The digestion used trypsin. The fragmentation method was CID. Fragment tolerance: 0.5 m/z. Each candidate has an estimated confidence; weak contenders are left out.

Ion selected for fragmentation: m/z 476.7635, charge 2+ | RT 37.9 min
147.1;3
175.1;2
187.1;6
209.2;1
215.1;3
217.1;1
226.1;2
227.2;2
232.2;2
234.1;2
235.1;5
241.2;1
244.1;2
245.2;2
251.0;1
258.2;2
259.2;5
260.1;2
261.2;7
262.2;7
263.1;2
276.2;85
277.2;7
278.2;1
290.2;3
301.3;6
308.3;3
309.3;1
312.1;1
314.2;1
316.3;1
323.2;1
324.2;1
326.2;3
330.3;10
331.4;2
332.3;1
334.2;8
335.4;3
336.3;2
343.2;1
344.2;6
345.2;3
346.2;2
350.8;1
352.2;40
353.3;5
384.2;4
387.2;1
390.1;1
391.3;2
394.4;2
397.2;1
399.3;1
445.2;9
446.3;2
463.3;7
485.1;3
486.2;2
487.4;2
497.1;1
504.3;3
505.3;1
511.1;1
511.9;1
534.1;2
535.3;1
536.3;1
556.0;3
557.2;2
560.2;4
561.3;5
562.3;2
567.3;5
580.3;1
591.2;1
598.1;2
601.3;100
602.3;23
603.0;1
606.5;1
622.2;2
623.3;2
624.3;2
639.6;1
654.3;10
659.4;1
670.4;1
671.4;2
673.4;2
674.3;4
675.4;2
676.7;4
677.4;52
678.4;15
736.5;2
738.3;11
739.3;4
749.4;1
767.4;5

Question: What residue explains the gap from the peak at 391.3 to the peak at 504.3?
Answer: That is a gap of 113.0, so it matches leucine or isoleucine (L/I) (residue mass 113.1).

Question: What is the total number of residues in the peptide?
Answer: 8 residues in total.

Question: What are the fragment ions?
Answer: a2 = 187.1 | b2 = 215.1 | y2-NH3 = 259.2 | y2 = 276.2 | b6-H2O²⁺ = 330.3 | b3-H2O = 334.2 | b3 = 352.2 | b3 iso1 = 353.3 | y3 = 391.3 | y4 = 504.3 | y4 iso1 = 505.3 | y5 = 601.3 | y5 iso1 = 602.3 | b6 = 677.4 | b6 iso1 = 678.4 | y6 = 738.3 | y6 iso1 = 739.3

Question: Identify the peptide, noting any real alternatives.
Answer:
- TLHPLDTR (firm)